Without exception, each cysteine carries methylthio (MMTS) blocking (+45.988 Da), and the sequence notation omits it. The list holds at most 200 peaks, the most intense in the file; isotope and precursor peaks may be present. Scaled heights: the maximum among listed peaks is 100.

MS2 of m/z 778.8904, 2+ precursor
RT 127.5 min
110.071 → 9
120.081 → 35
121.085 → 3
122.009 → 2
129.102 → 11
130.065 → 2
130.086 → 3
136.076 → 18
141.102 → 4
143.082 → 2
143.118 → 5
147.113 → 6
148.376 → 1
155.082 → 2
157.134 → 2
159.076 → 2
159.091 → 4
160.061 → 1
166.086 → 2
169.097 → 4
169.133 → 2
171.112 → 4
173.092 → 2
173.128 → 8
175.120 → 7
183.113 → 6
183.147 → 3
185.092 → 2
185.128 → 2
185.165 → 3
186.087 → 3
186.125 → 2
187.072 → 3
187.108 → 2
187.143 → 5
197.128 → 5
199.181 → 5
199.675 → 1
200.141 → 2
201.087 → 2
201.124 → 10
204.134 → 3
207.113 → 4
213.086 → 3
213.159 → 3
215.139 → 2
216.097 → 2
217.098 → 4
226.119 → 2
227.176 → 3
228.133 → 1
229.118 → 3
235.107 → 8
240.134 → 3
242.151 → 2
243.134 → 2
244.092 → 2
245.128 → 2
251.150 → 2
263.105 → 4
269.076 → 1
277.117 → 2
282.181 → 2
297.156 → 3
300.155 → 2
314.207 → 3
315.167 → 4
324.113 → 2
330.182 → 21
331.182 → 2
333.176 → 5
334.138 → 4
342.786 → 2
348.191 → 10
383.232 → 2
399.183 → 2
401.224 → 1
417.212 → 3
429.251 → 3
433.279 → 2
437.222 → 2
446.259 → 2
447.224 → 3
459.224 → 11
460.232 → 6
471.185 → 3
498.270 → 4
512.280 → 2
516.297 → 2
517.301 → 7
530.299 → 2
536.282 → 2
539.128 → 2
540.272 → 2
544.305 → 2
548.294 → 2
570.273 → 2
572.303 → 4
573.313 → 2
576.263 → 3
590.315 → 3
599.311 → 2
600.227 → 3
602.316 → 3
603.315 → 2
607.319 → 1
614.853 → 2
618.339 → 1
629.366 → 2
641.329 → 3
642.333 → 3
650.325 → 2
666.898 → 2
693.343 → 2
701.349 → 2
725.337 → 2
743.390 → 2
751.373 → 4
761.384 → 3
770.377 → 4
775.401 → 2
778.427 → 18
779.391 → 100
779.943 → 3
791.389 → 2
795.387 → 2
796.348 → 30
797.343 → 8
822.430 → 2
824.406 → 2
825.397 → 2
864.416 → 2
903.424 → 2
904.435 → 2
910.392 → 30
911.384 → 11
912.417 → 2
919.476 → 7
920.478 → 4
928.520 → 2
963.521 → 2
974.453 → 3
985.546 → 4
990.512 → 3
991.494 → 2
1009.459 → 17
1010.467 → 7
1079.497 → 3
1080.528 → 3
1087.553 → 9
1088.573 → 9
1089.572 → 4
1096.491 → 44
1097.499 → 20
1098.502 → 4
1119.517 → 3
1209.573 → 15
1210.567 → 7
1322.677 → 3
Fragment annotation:
120.08	immonium F
121.09	immonium F isotope
169.10	int(SV-H2O)
169.13	int(PV-CO)
173.13	int(SL-CO)
175.12	y1
183.11	int(SL-H2O)
187.11	int(SV)
197.13	int(PV)
199.18	int(LL-CO)
201.12	int(SL)
207.11	a2
217.10	b2-H2O
227.18	int(LL)
229.12	int(VE)
235.11	b2
277.12	int(EF)
314.21	int(SLL)
324.11	y2
330.18	b3-H2O
331.18	b3-H2O isotope
348.19	b3
471.19	y3
530.30	b5-H2O
600.23	y4
629.37	b6-H2O
770.38	p-NH3++
796.35	y6
910.39	y7
1009.46	y8
1010.47	y8 isotope
1096.49	y9
1097.50	y9 isotope
1098.50	y9 2nd isotope
1209.57	y10
1210.57	y10 isotope
Leading candidate: FSLLSVNPVEFCR
Conf.: confident
Lower-ranked matches: n/a
Mods: only the fixed ones
Elemental formula: C70H109N17O19S2
Calculated monoisotopic mass: 1555.7527 Da
Precursor mass error: +8.7 ppm
Matched intensity: 41%
Cleavages seen: 10 of 12
Organism: Rattus norvegicus
Neutral mass: 1555.766 Da
Stretches of unproven order: F1-S2, P8-V9

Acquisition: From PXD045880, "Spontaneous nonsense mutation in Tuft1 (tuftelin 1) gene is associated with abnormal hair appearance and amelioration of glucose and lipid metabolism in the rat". In terms of species, the sample is from Rattus norvegicus. Sample details: strain: BXH6 recombinant inbred; material: liver; genotype: wild type. Protein digestion was performed with trypsin. How were the spectra acquired? On Orbitrap Exploris 480, using HCD.